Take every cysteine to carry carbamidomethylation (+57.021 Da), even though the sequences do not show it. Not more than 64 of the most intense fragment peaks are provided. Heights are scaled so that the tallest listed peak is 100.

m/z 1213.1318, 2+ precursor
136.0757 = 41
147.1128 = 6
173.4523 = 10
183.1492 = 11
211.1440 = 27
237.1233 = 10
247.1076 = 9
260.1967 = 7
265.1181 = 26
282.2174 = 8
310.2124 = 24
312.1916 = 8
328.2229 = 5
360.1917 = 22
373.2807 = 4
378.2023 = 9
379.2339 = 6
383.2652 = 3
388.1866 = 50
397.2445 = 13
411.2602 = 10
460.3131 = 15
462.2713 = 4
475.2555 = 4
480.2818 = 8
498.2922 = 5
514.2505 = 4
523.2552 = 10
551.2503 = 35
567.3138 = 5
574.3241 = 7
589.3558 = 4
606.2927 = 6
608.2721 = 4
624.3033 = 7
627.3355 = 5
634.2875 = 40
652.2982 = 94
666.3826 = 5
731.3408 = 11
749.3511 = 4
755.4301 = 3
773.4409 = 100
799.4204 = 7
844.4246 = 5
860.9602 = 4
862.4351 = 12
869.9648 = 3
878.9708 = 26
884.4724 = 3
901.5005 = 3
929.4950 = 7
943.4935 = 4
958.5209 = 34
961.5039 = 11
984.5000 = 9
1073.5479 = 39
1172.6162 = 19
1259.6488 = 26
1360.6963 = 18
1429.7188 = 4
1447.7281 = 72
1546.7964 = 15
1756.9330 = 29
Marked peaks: y1 +K 147.11 | y2 +L 260.20 | y3 +L 373.28 | y4 +S 460.31 | y5 +E 589.36 | y7 +PS 773.44 | y8 +Q 901.50 | y9 +G 958.52 | y10 +D 1073.55 | y11 +V 1172.62 | y12 +S 1259.65 | y13 +T 1360.70 | y14 +S 1447.73 | y15 +V 1546.80 | y17 +PL 1756.93 | y17^2 878.97 | y18^2 +T 929.50 | y7-H2O 755.43 | y8-NH3 884.47 | y14-H2O 1429.72 | y17-H2O^2 869.96 | b3-NH3 388.19 | b4-NH3 551.25 | b5-NH3 652.30 | b6-NH3 749.35 | b7-NH3 862.44 | b8-NH3 961.50 | internal-PL-CO 183.15 | internal-PL 211.14 | internal-YT-CO 237.12 | internal-YT-H2O 247.11 | internal-YT 265.12 | internal-PLV 310.21 | internal-TPL 312.19 | internal-IYT-H2O 360.19 | internal-IYT 378.20 | internal-PLVS 397.24 | internal-TPLV 411.26 | internal-IYTP 475.26 | internal-PLVST 498.29 | internal-PSESL 514.25 | internal-PSESLL 627.34 | imm. Y 136.08
Top hit: QYIYTPLVSTSVDGQPSESLLK
Estimated confidence: firm, 99%
Also possible: none
PTMs: none
Chemical formula: C109H173N25O37
Calculated monoisotopic mass: 2424.2424 Da
Precursor mass error: +2.7 ppm
Bonds covered: 16 of 21
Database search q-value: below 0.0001
Protein's organism: Sulfurospirillum multivorans

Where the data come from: The study's record names Sulfurospirillum multivorans and Sulfurospirillum cavolei NBRC 109482. Cells lysed by bead mill; crude extract run briefly into SDS gel, band excised, reduced, alkylated, trypsin digested, ZipTip desalted; nano-LC C18 90 min gradient, Orbitrap Fusion DDA with HCD. Proteolytic enzyme: trypsin. MS instrument: Orbitrap Fusion | fragmentation: HCD.